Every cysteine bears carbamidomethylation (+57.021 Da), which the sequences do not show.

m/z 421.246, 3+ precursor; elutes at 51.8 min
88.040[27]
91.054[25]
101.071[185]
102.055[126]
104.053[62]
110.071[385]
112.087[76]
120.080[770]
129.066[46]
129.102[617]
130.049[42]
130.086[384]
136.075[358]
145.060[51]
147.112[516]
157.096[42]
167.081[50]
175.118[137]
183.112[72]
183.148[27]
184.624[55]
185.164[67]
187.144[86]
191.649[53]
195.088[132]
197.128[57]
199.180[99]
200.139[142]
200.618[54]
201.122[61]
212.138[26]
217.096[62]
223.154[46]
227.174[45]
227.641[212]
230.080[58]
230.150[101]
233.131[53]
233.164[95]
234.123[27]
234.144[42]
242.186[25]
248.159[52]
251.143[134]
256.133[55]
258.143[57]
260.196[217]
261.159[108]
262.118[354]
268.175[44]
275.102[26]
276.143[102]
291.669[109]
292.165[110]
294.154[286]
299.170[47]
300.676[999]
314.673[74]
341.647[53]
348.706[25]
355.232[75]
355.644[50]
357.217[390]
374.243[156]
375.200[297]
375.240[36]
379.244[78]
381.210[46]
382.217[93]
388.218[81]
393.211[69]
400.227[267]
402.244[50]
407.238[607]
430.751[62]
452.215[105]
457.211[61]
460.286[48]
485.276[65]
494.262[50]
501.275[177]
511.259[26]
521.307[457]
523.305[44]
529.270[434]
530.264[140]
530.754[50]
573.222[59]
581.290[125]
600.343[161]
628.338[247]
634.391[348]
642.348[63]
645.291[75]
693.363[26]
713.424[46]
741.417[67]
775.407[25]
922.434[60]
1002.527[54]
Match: RESGVVIFNLK
Estimated probability: 0.99
Other candidates: n/a
Explained intensity: 38%
Bonds covered: 5 of 10
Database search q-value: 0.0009
From protein: COL6A (MEDL_65096, A0A8S3V6X8)
Protein positions: 440-450
Measured neutral mass: 1260.716 Da
Stretches of unproven order: R1-V5, F8-N9
Peak identities:
102.06 imm E
112.09 imm R-NH3
120.08 imm F
129.10 y1-H2O
130.09 y1-NH3
147.11 y1
242.19 y2-H2O
256.13 b5-H2O^2+
260.20 y2
261.16 y4^2+
314.67 b6^2+
375.20 internal IFN
501.28 a5
511.26 b5-H2O
521.31 y4
529.27 b5
600.34 a6
628.34 b6
634.39 y5
713.42 a7
741.42 b7
1002.53 b9

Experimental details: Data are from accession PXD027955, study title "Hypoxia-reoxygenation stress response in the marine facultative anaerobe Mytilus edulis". Origin (species): Mytilus edulis. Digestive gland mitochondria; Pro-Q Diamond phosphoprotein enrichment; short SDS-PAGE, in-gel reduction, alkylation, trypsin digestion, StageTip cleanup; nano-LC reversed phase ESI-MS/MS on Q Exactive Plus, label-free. The sample: material: digestive gland mitochondria; extract: phosphoprotein enrichment; treatment: hypoxia-reoxygenation (10 min anoxia, 15 min reoxygenation). The peptides come from proteins digested with trypsin.